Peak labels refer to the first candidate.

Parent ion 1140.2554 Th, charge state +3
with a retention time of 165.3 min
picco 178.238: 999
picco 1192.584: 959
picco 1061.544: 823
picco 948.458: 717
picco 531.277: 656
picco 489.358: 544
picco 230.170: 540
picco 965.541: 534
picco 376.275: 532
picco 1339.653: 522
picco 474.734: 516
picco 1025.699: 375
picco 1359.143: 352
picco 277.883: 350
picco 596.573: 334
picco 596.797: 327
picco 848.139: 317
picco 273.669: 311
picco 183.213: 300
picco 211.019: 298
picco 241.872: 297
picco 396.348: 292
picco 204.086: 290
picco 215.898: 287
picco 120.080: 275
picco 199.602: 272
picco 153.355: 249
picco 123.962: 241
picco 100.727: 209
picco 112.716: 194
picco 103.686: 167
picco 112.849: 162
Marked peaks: 376.28 is y1 | 489.36 is y2 | 965.54 is y6 | 948.46 is b6 | 1061.54 is b7 | 1192.58 is b8 | 1339.65 is b9 | 120.08 is immonium F | 230.17 is tag ion
Peptide candidates:
  (tmt)-FAQENELMFLETSALTGENVEEAFLK(tmt) 0.90
Molecular formula: C148[13C]8H242N32[15N]2O49S
Theoretical neutral mass: 3417.7420 Da
Bond coverage: 7 of 25
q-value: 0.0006
Protein match: Ras-related GTP-binding protein (Q695U9)
Location: 81-106
Neutral mass: 3417.744 Da
Order not fixed by the main ion series: F1-E6, L10-V20, E21-F24

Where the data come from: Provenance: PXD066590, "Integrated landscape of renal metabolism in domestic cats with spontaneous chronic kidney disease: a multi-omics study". organism=Felis catus. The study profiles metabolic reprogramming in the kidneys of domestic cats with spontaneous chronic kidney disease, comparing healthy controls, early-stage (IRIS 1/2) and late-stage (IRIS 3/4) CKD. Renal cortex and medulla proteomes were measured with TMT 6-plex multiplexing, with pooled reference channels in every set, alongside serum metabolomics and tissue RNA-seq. Digestion of the proteins employed trypsin. Instrument used: Orbitrap Fusion Lumos.